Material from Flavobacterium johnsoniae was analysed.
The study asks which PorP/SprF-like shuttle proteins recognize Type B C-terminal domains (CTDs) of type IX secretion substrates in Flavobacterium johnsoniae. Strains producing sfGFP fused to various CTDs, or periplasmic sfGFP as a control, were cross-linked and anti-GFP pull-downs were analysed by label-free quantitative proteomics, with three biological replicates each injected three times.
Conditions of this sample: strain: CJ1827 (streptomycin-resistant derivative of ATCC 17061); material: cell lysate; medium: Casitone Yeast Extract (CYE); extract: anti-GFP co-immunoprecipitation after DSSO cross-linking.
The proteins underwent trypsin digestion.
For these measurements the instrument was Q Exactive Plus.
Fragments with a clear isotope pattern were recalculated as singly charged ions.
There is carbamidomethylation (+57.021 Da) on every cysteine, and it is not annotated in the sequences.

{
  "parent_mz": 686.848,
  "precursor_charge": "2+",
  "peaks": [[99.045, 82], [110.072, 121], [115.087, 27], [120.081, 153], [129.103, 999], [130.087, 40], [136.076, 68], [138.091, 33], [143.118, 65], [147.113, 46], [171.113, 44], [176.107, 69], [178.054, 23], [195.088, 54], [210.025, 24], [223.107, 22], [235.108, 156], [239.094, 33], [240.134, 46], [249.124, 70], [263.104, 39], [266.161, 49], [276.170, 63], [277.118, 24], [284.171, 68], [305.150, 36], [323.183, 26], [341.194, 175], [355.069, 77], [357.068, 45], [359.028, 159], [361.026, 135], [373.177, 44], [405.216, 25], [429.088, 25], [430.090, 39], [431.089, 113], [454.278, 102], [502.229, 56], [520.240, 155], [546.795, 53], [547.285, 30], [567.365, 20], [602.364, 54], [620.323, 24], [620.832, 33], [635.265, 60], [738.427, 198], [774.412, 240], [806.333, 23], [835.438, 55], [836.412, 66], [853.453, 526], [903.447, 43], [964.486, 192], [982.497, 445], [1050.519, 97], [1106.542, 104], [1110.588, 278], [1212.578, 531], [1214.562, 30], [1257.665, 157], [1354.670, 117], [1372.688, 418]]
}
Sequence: DFKEDGNILGHK, 99%
Modifications: none | Chemical formula: C60H93N17O20 | Calculated monoisotopic mass: 1371.6783 Da | Intensity explained: 66% | Bond coverage: 10 of 11 | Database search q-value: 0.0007 | Neutral mass: 1371.681 Da
Interpreted peaks:
129.10 y1-H2O
853.45 y8
982.50 y9
1372.69 precursor
1110.59 y10
738.43 y7
964.49 y9-H2O
341.19 y3
1257.67 y11
235.11 a2
520.24 b4
120.08 imm. F
110.07 imm. H
454.28 y4
284.17 y2
143.12 LG-CO internal
276.17 FK internal
635.27 b5
502.23 b4-H2O
835.44 y8-H2O
195.09 GH internal
546.80 y10-H2O++
266.16 y2-H2O
147.11 y1
171.11 LG internal
130.09 y1-NH3
263.10 b2
547.29 y10-NH3++
323.18 y3-H2O
405.22 FKE internal
620.32 y11-H2O++
806.33 b7
567.37 y5